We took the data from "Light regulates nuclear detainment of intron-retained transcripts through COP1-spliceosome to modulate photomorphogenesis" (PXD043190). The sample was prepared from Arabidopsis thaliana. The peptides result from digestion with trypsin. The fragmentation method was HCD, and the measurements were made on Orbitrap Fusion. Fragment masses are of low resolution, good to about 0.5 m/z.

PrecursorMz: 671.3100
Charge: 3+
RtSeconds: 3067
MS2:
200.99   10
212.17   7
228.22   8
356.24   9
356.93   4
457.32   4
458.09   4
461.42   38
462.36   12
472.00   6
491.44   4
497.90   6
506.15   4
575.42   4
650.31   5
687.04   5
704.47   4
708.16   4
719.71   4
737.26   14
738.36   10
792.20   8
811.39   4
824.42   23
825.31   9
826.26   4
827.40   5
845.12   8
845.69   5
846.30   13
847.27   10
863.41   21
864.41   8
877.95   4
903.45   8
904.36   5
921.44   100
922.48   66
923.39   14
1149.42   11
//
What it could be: {"NLQTYN(deam)GAPMPSSEQAFR": "probable"}
Mods: deamidation on N6
Formula: C86H130N24O30S
Calculated mass: 2010.9105 Da
Precursor error: -1.2 ppm
Backbone bonds with an ion: 7 of 17
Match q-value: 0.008
Neutral mass: 2010.908 Da
Order not shown by the fragments: N1-L2, Y5-A8, P9-M10, E14-R18
Identified fragments: 228.22 -> b2; 356.24 -> b3; 457.32 -> b4; 461.42 -> y8²⁺; 575.42 -> y10²⁺; 650.31 -> y5; 737.26 -> y6 or b14-H2O²⁺; 824.42 -> y7; 825.31 -> y7+i; 846.30 -> b8-NH3 or b16²⁺; 863.41 -> b8; 864.41 -> b8+i; 903.45 -> y8-H2O; 904.36 -> y8-H2O+i; 921.44 -> y8; 922.48 -> y8+i; 1149.42 -> y10